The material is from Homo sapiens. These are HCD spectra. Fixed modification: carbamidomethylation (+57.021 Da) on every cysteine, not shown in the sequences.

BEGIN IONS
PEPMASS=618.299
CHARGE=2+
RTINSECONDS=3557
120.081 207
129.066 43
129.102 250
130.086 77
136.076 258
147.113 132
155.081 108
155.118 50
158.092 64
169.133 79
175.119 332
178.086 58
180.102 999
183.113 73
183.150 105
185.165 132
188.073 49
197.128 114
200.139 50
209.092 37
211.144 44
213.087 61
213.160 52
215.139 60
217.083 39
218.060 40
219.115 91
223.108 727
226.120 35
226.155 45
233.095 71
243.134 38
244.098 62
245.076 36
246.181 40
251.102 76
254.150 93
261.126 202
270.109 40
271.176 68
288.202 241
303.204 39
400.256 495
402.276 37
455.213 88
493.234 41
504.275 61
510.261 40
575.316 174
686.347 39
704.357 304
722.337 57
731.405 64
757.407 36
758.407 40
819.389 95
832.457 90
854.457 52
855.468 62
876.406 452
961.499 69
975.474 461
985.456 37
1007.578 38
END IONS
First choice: LM(+15.99)VGDEASELR - very strong
Modifications: oxidation on M2
Theoretical neutral mass: 1234.5864 Da
Intensity explained: 32%
Bonds covered: 8 of 10
From protein: Actin-related protein 2 (ACTR2, P61160)
Assigned peaks:
- 175.119: y1
- 288.202: y2
- 504.275: y4
- 575.316: y5
- 704.357: y6
- 819.389: y7
- 876.406: y8
- 975.474: y9
- 261.126: b2
- 158.092: y1-NH3
- 271.176: y2-NH3
- 686.347: y6-H2O
- 197.128: b2-CH4SO